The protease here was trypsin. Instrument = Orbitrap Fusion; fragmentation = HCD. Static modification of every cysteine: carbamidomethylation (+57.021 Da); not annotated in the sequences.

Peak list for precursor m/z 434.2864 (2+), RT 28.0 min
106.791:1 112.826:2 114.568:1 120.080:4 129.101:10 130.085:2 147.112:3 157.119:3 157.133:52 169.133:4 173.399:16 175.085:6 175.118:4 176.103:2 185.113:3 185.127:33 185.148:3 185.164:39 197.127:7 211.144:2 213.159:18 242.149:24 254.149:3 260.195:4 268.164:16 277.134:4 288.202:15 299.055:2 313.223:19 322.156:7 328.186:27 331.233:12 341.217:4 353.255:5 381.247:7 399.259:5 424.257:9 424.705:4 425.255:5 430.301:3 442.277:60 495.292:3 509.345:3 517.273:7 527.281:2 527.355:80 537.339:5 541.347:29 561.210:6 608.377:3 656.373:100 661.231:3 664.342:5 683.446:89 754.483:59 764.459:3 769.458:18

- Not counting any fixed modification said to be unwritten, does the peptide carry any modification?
  No.

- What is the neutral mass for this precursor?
  Computed: 866.558 Da. Method: (m/z − 1.00728) × 2.

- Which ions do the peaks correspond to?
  {"y1 +K": 147.11, "y2 +L": 260.20, "y3 +A": 331.23, "y4 +V": 430.30, "y5 +P": 527.36, "y7 +GV": 683.45, "y8 +A": 754.48, "b2 +LA": 185.13, "b3 +G": 242.15, "b4 +V": 341.22, "b6 +PV": 537.34, "b7 +A": 608.38, "y1-H2O": 129.10, "y1-NH3": 130.09, "y3-H2O": 313.22, "a2": 157.13, "a6": 509.35, "int(VP-CO)": 169.13, "int(VP)": 197.13, "int(GVP)": 254.15, "int(PVA)": 268.16, "int(PVAL)": 381.25}

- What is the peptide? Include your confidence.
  {"LAGVPVALK": "high, 99%"}

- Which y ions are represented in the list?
  y1, y2, y3, y4, y5, y7 and y8.

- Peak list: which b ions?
  b2, b3, b4, b6 and b7.